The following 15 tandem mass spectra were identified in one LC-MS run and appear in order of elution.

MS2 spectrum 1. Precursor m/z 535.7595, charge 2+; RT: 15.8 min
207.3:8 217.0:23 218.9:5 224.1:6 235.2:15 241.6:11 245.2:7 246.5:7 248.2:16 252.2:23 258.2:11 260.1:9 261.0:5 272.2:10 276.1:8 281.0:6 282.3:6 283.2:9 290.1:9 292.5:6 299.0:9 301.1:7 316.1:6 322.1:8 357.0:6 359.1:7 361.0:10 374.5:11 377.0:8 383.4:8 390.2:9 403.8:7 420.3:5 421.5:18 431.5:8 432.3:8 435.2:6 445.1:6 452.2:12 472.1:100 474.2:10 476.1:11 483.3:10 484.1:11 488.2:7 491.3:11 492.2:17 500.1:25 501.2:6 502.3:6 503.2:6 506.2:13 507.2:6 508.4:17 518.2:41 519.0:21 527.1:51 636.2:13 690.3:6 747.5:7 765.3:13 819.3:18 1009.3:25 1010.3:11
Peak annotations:
248.2  y2
506.2  y4
690.3  y6
819.3  y7
252.2  b2
452.2  b4
283.2  b5 2+
488.2  y4-H2O
235.2  b2-NH3
435.2  b4-NH3
224.1  a2
527.1  p-H2O 2+
Match: NHEALEETK (very high)
Calculated monoisotopic mass: 1069.5040 Da
Explained intensity: 22%
Taxon: Bacillus subtilis

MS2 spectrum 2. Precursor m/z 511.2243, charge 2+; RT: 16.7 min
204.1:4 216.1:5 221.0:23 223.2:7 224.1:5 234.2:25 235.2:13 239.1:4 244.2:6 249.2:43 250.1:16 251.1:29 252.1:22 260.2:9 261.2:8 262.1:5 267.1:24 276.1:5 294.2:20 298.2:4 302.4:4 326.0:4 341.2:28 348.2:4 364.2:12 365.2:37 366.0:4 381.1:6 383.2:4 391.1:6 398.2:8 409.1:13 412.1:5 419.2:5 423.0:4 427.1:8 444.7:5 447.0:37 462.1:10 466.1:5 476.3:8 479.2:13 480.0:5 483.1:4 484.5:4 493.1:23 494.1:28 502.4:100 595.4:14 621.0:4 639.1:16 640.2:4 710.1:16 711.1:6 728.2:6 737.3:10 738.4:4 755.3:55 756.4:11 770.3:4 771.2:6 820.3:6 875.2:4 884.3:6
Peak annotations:
294.2  y2
365.2  y3
595.4  y5
298.2  y5 2+
755.3  y6
447.0  y7 2+
267.1  b2
427.1  b3
728.2  b6
875.2  b7
276.1  y2-H2O
348.2  y3-NH3
476.3  y4-H2O
737.3  y6-H2O
249.2  b2-H2O
409.1  b3-H2O
639.1  b5-H2O
710.1  b6-H2O
239.1  a2
502.4  p-H2O 2+
366.0  y3 isotope
640.2  b5-H2O isotope
711.1  b6-H2O isotope
738.4  y6-H2O isotope
756.4  y6 isotope
Match: EHC(cam)TEAFK (very high)
Calculated monoisotopic mass: 1020.4335 Da
Explained intensity: 54%
Taxon: Bacillus subtilis

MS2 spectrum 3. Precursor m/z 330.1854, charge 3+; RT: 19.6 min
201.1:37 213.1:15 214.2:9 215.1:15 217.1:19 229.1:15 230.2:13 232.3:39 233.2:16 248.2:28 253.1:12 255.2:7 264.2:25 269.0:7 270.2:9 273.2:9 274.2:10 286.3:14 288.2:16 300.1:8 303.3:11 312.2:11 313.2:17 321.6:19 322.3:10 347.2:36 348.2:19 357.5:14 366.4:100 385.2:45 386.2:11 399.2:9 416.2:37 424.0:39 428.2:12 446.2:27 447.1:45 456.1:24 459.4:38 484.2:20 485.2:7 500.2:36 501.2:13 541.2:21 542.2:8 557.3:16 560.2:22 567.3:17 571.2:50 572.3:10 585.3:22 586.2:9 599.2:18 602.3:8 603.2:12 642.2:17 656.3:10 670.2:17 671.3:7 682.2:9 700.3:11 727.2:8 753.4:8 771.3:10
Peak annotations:
248.2  y2
347.2  y3
366.4  y6 2+
424.0  y7 2+
459.4  y8 2+
264.2  b5 2+
642.2  b6
321.6  b6 2+
255.2  b5-H2O 2+
Match: AADIRDVTK (high)
Calculated monoisotopic mass: 987.5349 Da
Explained intensity: 25%
Taxon: Bacillus subtilis

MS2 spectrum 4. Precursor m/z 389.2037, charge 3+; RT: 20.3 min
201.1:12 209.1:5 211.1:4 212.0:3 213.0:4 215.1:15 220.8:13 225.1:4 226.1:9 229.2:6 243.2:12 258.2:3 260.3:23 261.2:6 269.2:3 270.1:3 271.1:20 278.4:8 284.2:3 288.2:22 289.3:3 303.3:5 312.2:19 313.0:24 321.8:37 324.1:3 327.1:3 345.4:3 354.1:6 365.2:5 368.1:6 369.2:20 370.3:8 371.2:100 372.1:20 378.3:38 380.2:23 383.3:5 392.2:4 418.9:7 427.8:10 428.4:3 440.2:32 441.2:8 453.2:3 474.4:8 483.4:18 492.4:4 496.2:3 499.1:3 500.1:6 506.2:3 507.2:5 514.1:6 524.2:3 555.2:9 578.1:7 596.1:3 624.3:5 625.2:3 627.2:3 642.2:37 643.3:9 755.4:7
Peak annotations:
440.2  y3
220.8  y3 2+
555.2  y4
278.4  y4 2+
642.2  y5
321.8  y5 2+
215.1  y5 3+
755.4  y6
378.3  y6 2+
427.8  y7 2+
312.2  b3
524.2  b5
369.2  y6-H2O 2+
483.4  y8-H2O 2+
284.2  a3
441.2  y3 isotope
643.3  y5 isotope
Match: (pyro)-QAEVISDHRK (very high)
Calculated monoisotopic mass: 1164.5887 Da
Explained intensity: 40%
Taxon: Bacillus subtilis

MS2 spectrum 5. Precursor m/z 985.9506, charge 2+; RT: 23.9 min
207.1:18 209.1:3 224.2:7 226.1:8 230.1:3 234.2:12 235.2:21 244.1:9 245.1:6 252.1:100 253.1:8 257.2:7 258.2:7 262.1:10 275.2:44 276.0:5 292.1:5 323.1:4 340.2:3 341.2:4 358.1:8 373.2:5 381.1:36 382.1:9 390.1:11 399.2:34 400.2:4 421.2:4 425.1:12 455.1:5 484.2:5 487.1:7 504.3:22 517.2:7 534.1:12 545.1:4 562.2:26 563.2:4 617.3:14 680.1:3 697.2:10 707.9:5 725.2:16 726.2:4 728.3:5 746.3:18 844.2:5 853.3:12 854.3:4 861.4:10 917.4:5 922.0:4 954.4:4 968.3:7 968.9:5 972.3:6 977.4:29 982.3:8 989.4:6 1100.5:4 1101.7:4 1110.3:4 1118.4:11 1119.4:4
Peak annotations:
275.2  y2
390.1  y3
504.3  y4
617.3  y5
746.3  y6
861.4  y7
989.4  y8
1118.4  y9
917.4  y14 2+
252.1  b2
399.2  b3
562.2  b4
725.2  b5
853.3  b6
982.3  b7
1110.3  b8
257.2  y2-H2O
373.2  y3-NH3
728.3  y6-H2O
972.3  y8-NH3
1100.5  y9-H2O
234.2  b2-H2O
235.2  b2-NH3
381.1  b3-H2O
545.1  b4-NH3
224.2  a2
534.1  a4
697.2  a5
400.2  b3 isotope
563.2  b4 isotope
726.2  b5 isotope
854.3  b6 isotope
1119.4  y9 isotope
Match: HNFYYQEQDEINDKK (very high)
Calculated monoisotopic mass: 1969.8806 Da
Explained intensity: 70%
Taxon: Bacillus subtilis

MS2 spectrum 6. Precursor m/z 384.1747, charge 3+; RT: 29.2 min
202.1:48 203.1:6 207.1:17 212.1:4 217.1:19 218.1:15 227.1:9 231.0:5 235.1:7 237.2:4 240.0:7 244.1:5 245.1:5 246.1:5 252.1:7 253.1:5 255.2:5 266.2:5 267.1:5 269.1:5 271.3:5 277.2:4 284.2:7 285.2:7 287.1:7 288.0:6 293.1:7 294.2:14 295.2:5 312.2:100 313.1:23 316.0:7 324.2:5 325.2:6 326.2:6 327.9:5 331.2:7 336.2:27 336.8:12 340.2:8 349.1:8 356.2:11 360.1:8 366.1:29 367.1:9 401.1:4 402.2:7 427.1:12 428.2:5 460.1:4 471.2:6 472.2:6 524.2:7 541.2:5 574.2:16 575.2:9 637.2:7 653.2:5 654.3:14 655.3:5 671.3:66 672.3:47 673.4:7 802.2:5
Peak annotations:
312.2  y2
427.1  y3
574.2  y4
671.3  y5
336.2  y5 2+
235.1  b2
349.1  b3
294.2  y2-H2O
654.3  y5-NH3
217.1  b2-H2O
207.1  a2
655.3  y5-NH3 isotope
Match: FSNMPFDHR (very high)
Calculated monoisotopic mass: 1149.5026 Da
Explained intensity: 40%
Taxon: Bacillus subtilis

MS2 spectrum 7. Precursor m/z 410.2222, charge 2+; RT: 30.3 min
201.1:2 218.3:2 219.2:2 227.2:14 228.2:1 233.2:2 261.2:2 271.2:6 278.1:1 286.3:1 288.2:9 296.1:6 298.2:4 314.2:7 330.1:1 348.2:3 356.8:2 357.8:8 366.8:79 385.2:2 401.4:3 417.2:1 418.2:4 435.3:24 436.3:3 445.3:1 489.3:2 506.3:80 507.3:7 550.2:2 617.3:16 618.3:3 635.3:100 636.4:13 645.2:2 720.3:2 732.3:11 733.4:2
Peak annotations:
288.2  y2
435.3  y3
506.3  y4
635.3  y5
732.3  y6
366.8  y6 2+
314.2  b3
271.2  y2-NH3
418.2  y3-NH3
489.3  y4-NH3
357.8  y6-H2O 2+
296.1  b3-H2O
617.3  y5-H2O or a6
401.4  p-H2O 2+
436.3  y3 isotope
507.3  y4 isotope
636.4  y5 isotope
733.4  y6 isotope
Match: SPEAFLR (very high)
Calculated monoisotopic mass: 818.4287 Da
Explained intensity: 88%
Taxon: Bacillus subtilis

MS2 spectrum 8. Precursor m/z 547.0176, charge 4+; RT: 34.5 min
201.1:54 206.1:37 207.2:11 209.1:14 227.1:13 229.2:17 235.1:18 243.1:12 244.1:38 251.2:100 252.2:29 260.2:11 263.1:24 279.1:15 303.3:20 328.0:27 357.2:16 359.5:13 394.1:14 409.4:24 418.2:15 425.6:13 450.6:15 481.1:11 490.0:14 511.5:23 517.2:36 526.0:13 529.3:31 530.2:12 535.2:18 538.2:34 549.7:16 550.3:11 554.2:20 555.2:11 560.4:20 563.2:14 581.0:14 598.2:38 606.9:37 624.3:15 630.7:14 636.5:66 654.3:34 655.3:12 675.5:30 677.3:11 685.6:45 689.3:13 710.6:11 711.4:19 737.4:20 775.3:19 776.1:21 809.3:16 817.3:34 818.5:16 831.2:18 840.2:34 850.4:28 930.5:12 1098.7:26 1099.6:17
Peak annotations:
303.3  y2
418.2  y3
517.2  y4
654.3  y5
328.0  y5 2+
817.3  y6
409.4  y6 2+
930.5  y7
1098.7  y9
549.7  y9 2+
606.9  y10 2+
675.5  y11 2+
775.3  y13 2+
840.2  y14 2+
598.2  y15 3+
279.1  b2
394.1  b3
251.2  a2
636.5  y16 3+ or b5
655.3  y5 isotope
818.5  y6 isotope
1099.6  y9 isotope
Match: MFDIEEAHNPAIYHVDRK (very high)
Calculated monoisotopic mass: 2184.0422 Da
Explained intensity: 44%
Taxon: Bacillus subtilis

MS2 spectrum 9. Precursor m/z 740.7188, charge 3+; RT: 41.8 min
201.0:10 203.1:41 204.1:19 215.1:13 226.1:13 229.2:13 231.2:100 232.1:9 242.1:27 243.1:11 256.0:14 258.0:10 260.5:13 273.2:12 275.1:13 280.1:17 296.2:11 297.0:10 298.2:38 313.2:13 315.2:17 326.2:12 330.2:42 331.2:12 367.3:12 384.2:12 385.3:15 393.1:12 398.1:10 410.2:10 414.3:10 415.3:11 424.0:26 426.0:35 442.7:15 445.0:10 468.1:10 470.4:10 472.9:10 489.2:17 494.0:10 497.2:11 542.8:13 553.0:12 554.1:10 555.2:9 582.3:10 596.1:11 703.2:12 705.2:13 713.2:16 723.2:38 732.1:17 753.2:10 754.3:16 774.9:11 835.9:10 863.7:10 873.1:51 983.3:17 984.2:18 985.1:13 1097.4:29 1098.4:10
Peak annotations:
275.1  y2
489.2  y4
231.2  b2
330.2  b3
203.1  a2
Match: TEVFPVTIDDASNQDVTIKK (high)
Calculated monoisotopic mass: 2219.1321 Da
Explained intensity: 20%
Taxon: Bacillus subtilis

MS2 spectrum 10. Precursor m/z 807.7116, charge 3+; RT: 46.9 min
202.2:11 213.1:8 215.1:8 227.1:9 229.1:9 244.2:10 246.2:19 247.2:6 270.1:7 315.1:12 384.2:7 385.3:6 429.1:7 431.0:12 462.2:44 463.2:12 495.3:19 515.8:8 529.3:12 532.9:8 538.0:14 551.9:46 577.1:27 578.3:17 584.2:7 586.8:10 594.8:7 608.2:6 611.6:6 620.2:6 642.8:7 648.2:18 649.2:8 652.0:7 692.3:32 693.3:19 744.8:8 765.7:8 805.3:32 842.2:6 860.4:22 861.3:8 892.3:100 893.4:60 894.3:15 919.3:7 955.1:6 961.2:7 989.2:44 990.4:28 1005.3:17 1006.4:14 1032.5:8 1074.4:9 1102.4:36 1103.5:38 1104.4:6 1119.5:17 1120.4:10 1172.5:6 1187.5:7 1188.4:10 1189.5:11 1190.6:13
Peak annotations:
246.2  y2
462.2  y4
577.1  y5
692.3  y6
805.3  y7
892.3  y8
1005.3  y9
1119.5  y10
648.2  b5
860.4  b7
431.0  b7 2+
989.2  b8
495.3  b8 2+
1102.4  b9
551.9  b9 2+
608.2  b10 2+
229.1  y2-NH3
1189.5  y11-NH3
594.8  y11-H2O 2+
244.2  b2-H2O
842.2  b7-H2O
642.8  b11-H2O 2+
620.2  a5
1074.4  a9
463.2  y4 isotope
649.2  b5 isotope
693.3  y6 isotope
861.3  b7 isotope
893.4  y8 isotope
990.4  b8 isotope
1120.4  y10 isotope
Match: FNDRDPDELLSNISLDDSEAR (very high)
Calculated monoisotopic mass: 2420.1092 Da
Explained intensity: 68%
Taxon: Bacillus subtilis

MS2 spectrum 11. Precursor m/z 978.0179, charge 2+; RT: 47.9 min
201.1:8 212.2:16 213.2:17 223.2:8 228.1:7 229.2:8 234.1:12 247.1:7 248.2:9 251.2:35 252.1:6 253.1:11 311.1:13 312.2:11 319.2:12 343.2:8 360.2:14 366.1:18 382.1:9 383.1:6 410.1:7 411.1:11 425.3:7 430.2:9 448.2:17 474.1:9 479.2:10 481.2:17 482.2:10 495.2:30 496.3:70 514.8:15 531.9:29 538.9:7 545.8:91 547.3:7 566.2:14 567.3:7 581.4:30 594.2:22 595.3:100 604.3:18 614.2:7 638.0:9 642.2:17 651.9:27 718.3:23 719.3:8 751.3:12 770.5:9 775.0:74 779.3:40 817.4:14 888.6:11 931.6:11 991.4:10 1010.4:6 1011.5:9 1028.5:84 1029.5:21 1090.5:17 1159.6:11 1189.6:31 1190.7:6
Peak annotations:
474.1  y4
251.2  b2
366.1  b3
495.2  b4
594.2  b5
343.2  y3-H2O
223.2  a2
566.2  a5
Match: IHDEVPFTLQTTVLGER (high)
Calculated monoisotopic mass: 1954.0160 Da
Explained intensity: 12%
Taxon: Bacillus subtilis

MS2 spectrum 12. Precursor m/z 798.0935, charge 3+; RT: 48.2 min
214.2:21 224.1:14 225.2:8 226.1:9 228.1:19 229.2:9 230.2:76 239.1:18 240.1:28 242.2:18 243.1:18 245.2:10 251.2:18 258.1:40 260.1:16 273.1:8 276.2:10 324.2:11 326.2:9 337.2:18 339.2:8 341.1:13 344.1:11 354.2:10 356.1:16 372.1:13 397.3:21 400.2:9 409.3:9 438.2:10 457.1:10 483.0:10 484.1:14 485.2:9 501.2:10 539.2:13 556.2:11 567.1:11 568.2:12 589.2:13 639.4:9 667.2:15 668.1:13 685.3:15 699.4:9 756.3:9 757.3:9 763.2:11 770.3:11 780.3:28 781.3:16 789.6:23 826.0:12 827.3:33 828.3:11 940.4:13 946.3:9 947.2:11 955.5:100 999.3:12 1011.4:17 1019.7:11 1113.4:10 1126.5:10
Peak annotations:
260.1  y2
397.3  y3
827.3  y13 2+
228.1  b2
356.1  b3
484.1  b4
770.3  b13 2+
243.1  y2-NH3 or b4 2+
Match: LNQKPSAEEWSIREVLDHLK (high)
Calculated monoisotopic mass: 2391.2547 Da
Explained intensity: 14%
Taxon: Bacillus subtilis

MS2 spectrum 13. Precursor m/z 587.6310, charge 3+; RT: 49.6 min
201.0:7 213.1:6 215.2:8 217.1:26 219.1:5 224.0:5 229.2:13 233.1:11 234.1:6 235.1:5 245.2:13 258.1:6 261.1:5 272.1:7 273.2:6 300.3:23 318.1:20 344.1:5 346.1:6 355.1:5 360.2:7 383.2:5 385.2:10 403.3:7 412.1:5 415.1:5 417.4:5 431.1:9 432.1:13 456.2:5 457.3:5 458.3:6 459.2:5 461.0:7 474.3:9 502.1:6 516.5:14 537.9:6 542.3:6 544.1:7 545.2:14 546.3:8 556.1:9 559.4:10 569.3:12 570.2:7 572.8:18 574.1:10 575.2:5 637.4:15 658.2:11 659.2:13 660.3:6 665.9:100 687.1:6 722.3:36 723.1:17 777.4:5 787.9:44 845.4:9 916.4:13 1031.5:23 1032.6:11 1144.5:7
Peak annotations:
432.1  y3
545.2  y4
658.2  y5
916.4  y7
1031.5  y8
516.5  y8 2+
1144.5  y9
572.8  y9 2+
637.4  y10 2+
665.9  y11 2+
722.3  y12 2+
787.9  y13 2+
318.1  b3
431.1  b4
258.1  y2-H2O
415.1  y3-NH3
845.4  y14 2+ or b8
1032.6  y8 isotope
Match: ADMIGEIDEEILREK (very high)
Calculated monoisotopic mass: 1759.8662 Da
Explained intensity: 49%
Taxon: Bacillus subtilis

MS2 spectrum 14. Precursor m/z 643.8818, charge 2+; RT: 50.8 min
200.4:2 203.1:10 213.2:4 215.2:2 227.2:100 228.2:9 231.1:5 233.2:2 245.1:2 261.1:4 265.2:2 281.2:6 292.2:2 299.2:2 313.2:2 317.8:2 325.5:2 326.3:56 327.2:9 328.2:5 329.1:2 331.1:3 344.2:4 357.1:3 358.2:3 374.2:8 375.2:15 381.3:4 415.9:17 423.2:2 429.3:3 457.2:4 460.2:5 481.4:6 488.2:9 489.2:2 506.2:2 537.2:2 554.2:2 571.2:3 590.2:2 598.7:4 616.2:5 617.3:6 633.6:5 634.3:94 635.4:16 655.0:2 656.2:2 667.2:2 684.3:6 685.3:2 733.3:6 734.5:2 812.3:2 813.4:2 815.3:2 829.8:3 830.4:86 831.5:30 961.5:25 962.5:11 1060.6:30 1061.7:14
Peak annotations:
374.2  y3
537.2  y4
634.3  y5
733.3  y6
830.4  y7
415.9  y7 2+
961.5  y8
481.4  y8 2+
1060.6  y9
227.2  b2
326.3  b3
457.2  b4
554.2  b5
357.1  y3-NH3
617.3  y5-NH3
813.4  y7-NH3
429.3  a4
734.5  y6 isotope
831.5  y7 isotope
962.5  y8 isotope
1061.7  y9 isotope
Match: IIVMPVPYNLK (very high)
Calculated monoisotopic mass: 1285.7468 Da
Explained intensity: 74%
Taxon: Bacillus subtilis

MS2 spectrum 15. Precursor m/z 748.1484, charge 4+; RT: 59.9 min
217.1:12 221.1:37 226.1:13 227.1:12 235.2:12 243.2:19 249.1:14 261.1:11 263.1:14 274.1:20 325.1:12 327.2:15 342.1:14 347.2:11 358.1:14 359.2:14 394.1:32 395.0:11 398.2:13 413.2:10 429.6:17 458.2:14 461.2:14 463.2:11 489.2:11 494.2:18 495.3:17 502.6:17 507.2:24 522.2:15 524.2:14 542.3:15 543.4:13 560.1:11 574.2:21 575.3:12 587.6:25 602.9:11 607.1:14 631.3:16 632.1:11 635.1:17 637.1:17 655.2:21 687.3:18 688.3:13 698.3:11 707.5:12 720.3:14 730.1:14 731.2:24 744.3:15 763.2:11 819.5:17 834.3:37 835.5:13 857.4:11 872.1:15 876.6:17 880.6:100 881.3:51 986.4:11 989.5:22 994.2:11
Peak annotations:
347.2  y3
494.2  y4
631.3  y5
744.3  y6
857.4  y7
880.6  y15 2+
994.2  y17 2+
243.2  b2
342.1  b3
542.3  b5
655.2  b6
325.1  b3-NH3
524.2  b5-H2O
986.4  b10-NH3 or y8-H2O
Match: QNVSLISSSSNIPNDVSKDFLLHFLSK (very high)
Calculated monoisotopic mass: 2988.5557 Da
Explained intensity: 26%
Taxon: Bacillus subtilis

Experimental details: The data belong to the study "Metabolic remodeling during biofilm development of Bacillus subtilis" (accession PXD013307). The sample derives from Bacillus subtilis subsp. subtilis NCIB 3610 = ATCC 6051 = DSM 10. The sample: strain: NCIB 3610; material: pellicle biofilm cells; time: 32 h. Proteins were subjected to digestion with trypsin. The technique used to fragment the peptides was HCD. Fragment masses are of low resolution, good to about 0.5 m/z.